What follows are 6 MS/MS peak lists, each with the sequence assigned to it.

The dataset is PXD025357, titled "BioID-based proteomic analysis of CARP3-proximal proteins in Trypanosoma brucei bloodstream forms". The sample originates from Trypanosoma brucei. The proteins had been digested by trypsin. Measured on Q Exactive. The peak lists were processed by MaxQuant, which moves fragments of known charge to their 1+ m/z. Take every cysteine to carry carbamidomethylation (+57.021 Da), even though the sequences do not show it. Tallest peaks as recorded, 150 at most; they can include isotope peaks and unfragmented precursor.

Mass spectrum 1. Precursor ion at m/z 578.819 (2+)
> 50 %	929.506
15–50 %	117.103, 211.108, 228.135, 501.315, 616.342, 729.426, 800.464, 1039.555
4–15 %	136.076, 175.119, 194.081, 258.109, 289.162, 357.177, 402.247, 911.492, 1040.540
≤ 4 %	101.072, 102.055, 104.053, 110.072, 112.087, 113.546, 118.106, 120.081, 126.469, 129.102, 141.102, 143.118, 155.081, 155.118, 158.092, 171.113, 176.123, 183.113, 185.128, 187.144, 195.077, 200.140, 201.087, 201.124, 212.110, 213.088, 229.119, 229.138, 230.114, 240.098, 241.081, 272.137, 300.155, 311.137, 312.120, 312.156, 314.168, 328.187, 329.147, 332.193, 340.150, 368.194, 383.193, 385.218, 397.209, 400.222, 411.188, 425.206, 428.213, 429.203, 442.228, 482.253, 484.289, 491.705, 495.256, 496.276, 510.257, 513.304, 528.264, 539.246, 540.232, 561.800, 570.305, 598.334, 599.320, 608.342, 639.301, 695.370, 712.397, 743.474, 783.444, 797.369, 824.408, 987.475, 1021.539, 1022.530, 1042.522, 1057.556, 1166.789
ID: VQEALDVLNR
ID confidence: high
Close rivals: -
Calculated mass: 1155.6248 Da
Protein: Polyadenylate-binding protein (Tb09.211.2150, Q38DU2)
Location: 542-551
Order taken from the database: none
Peak labels:
929.506,y8
800.464,y7
228.135,b2
501.315,y4
616.342,y5
729.426,y6
1039.555,y9-H2O
211.108,b2-NH3
1040.540,y9-NH3
911.492,y8-H2O
357.177,b3
175.119,y1
402.247,y3
289.162,y2
258.109,internal QE
200.140,a2
428.213,b4
272.137,y2-NH3
411.188,b4-NH3
1057.556,y9
329.147,internal QEA
229.138,b2 M+1
300.155,internal ALD
230.114,internal QE-CO
101.072,imm(Q)
201.087,internal EA
212.110,b2-NH3 M+1
385.218,y3-NH3
340.150,b3-NH3
240.098,internal QE-H2O
599.320,y5-NH3
328.187,internal LDV
229.119,internal LD
158.092,y1-NH3
712.397,y6-NH3
311.137,internal QEA-H2O
783.444,y7-NH3
484.289,y4-NH3
201.124,internal LD-CO
185.128,internal AL
400.222,a4
112.087,imm(R-NH3)
176.123,y1 M+1
442.228,internal QEAL
639.301,b6-NH3
598.334,y5-H2O
570.305,p-NH3^2+
102.055,imm(E)

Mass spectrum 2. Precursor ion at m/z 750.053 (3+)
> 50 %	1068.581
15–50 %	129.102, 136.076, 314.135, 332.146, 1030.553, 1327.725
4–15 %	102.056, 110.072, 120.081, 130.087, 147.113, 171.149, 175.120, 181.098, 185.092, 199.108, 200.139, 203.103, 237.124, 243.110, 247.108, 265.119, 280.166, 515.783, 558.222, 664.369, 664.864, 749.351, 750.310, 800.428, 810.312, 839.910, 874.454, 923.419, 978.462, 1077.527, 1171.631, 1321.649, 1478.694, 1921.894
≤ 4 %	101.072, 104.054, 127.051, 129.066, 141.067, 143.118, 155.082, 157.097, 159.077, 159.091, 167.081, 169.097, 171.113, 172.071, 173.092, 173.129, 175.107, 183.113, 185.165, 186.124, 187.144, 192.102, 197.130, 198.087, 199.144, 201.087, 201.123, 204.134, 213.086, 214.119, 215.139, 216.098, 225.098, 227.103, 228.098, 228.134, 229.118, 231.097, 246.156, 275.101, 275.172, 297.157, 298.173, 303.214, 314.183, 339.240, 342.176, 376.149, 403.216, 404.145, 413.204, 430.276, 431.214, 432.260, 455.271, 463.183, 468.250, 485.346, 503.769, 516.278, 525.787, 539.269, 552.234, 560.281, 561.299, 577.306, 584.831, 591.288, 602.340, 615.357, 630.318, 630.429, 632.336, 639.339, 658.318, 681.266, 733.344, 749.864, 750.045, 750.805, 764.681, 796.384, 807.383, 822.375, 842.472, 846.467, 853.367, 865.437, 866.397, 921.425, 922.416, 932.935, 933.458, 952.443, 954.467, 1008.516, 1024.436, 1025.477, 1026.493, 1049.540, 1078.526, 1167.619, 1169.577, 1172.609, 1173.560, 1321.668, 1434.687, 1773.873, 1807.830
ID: YTESVAGNVPTVPSTLAEEKR
ID confidence: fairly high
Close rivals: -
Calculated mass: 2247.1383 Da
Protein: Hydroxyacylglutathione hydrolase, putative (Tb06.3A7.500, Q585D9)
Location: 242-262
Order taken from the database: Y1-T2, E3-N8, P10-V12, P13-S14, T15-L16
Peak labels:
1030.553,y9
1327.725,y12
136.076,imm(Y)
247.108,b2-H2O
175.120,y1
664.369,y12^2+
102.056,imm(E)
265.119,b2
515.783,y9^2+
237.124,a2
303.214,y2
376.149,b3-H2O
463.183,b4-H2O
921.425,b9
432.260,y3
632.336,y5
846.467,y7
561.299,y4
822.375,b8

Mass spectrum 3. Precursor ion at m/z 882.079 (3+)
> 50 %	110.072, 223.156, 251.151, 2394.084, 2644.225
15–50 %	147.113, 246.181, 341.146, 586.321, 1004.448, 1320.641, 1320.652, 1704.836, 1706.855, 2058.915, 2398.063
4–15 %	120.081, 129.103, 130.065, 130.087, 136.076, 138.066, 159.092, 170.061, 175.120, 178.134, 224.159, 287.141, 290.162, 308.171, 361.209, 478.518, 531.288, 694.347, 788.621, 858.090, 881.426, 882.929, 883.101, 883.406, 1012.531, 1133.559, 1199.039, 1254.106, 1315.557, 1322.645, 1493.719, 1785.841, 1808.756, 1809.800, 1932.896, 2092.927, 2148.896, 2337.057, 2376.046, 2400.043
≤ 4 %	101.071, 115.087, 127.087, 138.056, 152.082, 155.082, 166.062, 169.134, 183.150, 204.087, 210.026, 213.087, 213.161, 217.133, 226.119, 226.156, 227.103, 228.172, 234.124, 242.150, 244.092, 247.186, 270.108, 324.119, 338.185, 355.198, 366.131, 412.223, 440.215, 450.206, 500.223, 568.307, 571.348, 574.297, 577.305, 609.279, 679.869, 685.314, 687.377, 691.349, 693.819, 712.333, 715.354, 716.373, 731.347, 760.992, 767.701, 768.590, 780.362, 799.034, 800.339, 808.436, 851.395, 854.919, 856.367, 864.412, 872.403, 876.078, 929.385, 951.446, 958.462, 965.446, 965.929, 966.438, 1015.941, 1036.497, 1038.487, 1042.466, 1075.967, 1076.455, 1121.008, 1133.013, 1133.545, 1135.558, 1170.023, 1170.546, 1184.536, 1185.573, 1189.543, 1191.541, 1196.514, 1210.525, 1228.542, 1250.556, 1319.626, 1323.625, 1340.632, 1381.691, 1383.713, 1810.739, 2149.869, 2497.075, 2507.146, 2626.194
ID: HIGPFCFSQTERPEGWEPQDVK
ID confidence: high
Close rivals: -
Calculated mass: 2643.2176 Da
Protein: non-specific serine/threonine protein kinase (Tb09.160.4770, Q38ES8)
Location: 303-324
Order taken from the database: P4-F5, S8-E14, P18-Q19
Peak labels:
2394.084,y20
2644.225,p
223.156,a2
251.151,b2
110.072,imm(H)
2058.915,b17
586.321,y5
246.181,y2
341.146,internal PQD
147.113,y1
129.103,y1-H2O
2092.927,y17
290.162,b3-H2O
2337.057,y19
120.081,imm(F)
224.159,a2 M+1
130.087,y1-NH3
361.209,y3
159.092,imm(W)
1322.645,y11-H2O
1254.106,y21^2+
1785.841,y15
1932.896,y16
2376.046,y20-H2O
308.171,b3
2507.146,y21
568.307,y5-H2O
226.119,internal PQ
227.103,internal PE
876.078,p-H2O^3+
958.462,y8
872.403,b15^2+
440.215,internal PQDV
155.082,internal GP
965.446,b16^2+
244.092,internal QD
247.186,y2 M+1
715.354,y6
101.071,imm(Q)
1323.625,y11-NH3
127.087,internal GP-CO
228.172,y2-H2O
712.333,b6

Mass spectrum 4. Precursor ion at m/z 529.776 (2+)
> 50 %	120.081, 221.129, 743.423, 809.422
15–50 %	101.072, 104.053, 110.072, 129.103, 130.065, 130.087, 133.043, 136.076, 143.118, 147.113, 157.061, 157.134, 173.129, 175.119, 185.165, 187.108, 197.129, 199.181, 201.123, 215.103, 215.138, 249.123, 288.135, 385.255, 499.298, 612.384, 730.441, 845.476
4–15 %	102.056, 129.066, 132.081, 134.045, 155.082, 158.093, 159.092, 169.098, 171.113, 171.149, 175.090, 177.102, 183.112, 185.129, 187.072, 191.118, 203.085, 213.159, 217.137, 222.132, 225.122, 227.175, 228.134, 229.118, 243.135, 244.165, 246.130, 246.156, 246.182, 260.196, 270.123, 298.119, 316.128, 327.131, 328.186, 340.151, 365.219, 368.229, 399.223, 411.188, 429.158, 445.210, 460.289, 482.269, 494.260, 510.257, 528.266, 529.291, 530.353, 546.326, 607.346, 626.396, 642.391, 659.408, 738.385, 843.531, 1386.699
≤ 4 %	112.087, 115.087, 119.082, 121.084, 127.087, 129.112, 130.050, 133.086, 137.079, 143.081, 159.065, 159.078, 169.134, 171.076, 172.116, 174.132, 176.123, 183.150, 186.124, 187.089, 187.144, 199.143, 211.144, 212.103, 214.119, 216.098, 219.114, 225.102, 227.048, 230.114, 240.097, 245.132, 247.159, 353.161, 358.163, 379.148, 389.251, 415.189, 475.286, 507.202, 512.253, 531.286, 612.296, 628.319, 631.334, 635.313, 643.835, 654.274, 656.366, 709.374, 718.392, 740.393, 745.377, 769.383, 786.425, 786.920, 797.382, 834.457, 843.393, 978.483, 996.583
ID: EWMLNPLR
ID confidence: high
Close rivals: -
Calculated mass: 1057.5379 Da
Protein: KATNIP domain-containing protein (Tb09.160.1210, Q38FR5)
Location: 790-797
Order taken from the database: E1-W2, P6-L7
Peak labels:
743.423,y6
175.119,y1
499.298,y4
385.255,y3
612.384,y5
104.053,imm(M)
288.135,a2
102.056,a1
159.092,imm(W)
429.158,b3-H2O
298.119,b2-H2O
316.128,b2
368.229,y3-NH3
158.093,y1-NH3
482.269,y4-NH3
176.123,y1 M+1
112.087,imm(R-NH3)
129.112,imm(R)

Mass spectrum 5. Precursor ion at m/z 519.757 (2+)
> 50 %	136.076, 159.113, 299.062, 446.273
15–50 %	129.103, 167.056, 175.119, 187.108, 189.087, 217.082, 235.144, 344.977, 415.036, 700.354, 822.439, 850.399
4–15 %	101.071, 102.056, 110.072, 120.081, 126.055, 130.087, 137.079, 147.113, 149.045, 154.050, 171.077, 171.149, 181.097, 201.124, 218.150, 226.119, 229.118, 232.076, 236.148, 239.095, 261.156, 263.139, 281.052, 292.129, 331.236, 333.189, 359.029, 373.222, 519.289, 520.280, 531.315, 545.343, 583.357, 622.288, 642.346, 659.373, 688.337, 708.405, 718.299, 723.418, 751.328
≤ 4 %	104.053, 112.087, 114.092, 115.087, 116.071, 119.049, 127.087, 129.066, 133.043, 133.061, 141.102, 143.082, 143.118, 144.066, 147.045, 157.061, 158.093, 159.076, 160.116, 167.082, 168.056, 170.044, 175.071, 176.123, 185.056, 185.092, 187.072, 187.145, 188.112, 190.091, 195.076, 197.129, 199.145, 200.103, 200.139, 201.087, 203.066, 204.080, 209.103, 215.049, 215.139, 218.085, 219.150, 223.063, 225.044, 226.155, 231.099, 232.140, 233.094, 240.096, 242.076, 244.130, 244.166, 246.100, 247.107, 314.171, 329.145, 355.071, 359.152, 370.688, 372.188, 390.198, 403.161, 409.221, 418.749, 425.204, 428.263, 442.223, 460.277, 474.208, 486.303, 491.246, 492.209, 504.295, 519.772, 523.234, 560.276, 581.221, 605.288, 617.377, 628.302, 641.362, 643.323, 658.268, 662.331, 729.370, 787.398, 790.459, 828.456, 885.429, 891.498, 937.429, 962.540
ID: SEYQAEIAK
ID confidence: high
Close rivals: -
Calculated mass: 1037.5029 Da
Protein: C2 domain-containing protein (Tb04.29M18.770, Q583I5)
Location: 459-467
Order taken from the database: S1-E2
Peak labels:
136.076,imm(Y)
189.087,a2
822.439,y7
217.082,b2
129.103,y1-H2O
531.315,y5
147.113,y1
659.373,y6
130.087,y1-NH3
218.150,y2
642.346,y6-NH3
201.124,y2-NH3
137.079,imm(Y) M+1
102.056,imm(E)
331.236,y3
101.071,imm(Q)
460.277,y4
314.171,internal AEI
492.209,internal EYQA
329.145,internal QAE
190.091,a2 M+1
641.362,y6-H2O
200.139,y2-H2O
218.085,b2 M+1

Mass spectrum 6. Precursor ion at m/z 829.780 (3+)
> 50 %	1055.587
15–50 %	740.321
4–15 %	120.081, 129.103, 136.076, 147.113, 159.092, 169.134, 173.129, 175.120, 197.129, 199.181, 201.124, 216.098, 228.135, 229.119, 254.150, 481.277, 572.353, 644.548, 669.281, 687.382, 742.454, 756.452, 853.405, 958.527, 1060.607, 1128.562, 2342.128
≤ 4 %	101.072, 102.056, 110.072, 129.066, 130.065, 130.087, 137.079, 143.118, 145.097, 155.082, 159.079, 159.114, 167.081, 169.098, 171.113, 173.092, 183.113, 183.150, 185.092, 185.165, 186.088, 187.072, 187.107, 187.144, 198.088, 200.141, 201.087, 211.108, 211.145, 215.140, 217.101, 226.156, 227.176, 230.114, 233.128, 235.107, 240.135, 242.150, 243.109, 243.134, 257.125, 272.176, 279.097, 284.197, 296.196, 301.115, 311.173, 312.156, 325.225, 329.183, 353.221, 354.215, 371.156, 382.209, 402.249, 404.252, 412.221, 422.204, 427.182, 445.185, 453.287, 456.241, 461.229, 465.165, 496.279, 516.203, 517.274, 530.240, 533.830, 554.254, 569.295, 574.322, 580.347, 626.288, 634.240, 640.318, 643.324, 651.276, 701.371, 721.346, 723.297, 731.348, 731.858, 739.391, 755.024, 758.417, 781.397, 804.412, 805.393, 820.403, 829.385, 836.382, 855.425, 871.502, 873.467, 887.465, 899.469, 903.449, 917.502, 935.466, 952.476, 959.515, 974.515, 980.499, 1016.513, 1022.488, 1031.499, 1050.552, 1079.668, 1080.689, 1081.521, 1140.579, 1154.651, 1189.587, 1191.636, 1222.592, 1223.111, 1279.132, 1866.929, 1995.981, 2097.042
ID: [-17.0265]-QLSQNDALVGAGPVVPSEGIGIVQR
ID confidence: high
Close rivals: -
Calculated mass: 2486.3129 Da
Order taken from the database: Q1-S3, Q4-N5, G10-V14, G19-I20, G21-I22, V23-Q24
Peak labels:
1055.587,y10
740.321,b7
669.281,b6
175.120,y1
853.405,b8
201.124,internal LS
572.353,y5
173.129,internal LS-CO
958.527,y9
742.454,y7
254.150,internal GPV
197.129,a2
228.135,internal VQ
216.098,internal SQ
723.297,b7-NH3
101.072,imm(Q)
952.476,b9
155.082,internal GP
183.113,internal LS-H2O
185.092,internal PS
187.072,internal DA
143.118,internal GI-CO
422.204,b4-H2O
554.254,b5
296.196,internal PVV
1154.651,y11
311.173,internal LSQ-H2O
284.197,internal ALV
402.249,y3
329.183,internal LSQ
312.156,b3
243.109,internal QN
186.088,internal GAG
171.113,internal GI
651.276,b6-H2O
836.382,b8-NH3
301.115,internal NDA
198.088,internal SQ-H2O
129.066,internal GA
167.081,internal PS-H2O
371.156,internal PSEG
353.221,internal GPVV
200.141,internal VQ-CO
102.056,imm(E)
217.101,internal SQ M+1
871.502,y8